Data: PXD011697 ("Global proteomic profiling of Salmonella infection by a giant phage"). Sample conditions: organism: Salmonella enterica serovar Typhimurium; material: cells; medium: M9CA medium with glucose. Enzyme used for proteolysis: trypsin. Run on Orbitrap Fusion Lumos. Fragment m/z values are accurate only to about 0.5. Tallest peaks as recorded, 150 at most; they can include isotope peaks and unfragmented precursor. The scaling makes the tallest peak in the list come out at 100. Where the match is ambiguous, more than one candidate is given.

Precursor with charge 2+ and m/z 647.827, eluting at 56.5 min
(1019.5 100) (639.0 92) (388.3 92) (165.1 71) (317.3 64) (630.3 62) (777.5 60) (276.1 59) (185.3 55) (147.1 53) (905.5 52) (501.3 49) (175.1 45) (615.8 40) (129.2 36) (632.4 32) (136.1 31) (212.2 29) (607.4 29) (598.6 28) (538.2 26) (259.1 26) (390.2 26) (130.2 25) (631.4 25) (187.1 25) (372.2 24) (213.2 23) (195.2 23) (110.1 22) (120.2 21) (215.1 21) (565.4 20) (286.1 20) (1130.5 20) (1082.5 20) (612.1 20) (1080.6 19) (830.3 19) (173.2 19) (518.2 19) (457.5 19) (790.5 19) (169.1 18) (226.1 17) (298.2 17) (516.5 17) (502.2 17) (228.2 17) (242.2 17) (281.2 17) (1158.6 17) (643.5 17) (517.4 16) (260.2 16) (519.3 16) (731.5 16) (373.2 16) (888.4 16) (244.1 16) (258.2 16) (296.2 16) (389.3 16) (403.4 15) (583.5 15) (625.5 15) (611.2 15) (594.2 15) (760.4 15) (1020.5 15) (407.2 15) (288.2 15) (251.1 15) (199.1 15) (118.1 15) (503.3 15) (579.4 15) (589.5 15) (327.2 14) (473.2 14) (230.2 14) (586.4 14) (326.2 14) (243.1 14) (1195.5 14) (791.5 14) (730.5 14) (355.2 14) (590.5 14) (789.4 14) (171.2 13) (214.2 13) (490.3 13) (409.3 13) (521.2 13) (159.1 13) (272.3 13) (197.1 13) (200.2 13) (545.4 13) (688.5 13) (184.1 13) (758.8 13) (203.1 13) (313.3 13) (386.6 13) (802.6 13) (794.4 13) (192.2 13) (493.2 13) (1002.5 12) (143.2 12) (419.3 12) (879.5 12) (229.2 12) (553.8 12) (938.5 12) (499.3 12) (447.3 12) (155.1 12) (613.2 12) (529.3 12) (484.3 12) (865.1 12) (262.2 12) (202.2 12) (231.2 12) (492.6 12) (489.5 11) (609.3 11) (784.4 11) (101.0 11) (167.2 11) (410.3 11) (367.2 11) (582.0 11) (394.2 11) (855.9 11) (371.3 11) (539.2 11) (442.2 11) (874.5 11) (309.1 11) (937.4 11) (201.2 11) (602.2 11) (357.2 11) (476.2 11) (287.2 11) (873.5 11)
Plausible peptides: {"M(ox)QNQEFIAGLK": "98%"}
Explained intensity: 28%
Cleavages seen: 7 of 10
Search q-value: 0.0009
Ion assignments: y1 = 147.1 | y2-H2O = 242.2 | b2-NH3 = 259.1 | b2 = 276.1 | y3 = 317.3 | y4-NH3 = 371.3 | b3-H2O = 372.2 | y4 = 388.3 | y4 M+1 = 389.3 | b3 = 390.2 | a4 = 490.3 | y5 = 501.3 | y5 M+1 = 502.2 | b4 = 518.2 | precursor-H2O^2+ = 639.0 | y7-NH3 = 760.4 | y7 = 777.5 | b6 = 794.4 | y8 = 905.5 | y9 = 1019.5 | y9 M+1 = 1020.5